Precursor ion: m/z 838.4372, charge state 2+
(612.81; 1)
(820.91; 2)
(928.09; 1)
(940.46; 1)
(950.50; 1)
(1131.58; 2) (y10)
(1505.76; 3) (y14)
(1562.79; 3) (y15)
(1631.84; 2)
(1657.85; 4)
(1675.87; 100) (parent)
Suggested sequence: LGFAGVVQEISFGTTK + a sodium ion in place of a proton (+21.982 Da) (site open)
Chance of being right: 40%

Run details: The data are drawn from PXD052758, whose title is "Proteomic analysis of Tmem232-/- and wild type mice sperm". Species of origin: Mus musculus. Experimental condition: material: sperm from caudal epididymis; time: 8 weeks old; multiplexed genotypes: Tmem232 knockout and wild type. The digest was prepared with trypsin. MS/MS acquired on timsTOF Pro. Where isotope peaks gave a fragment's charge, it was converted to its singly charged m/z.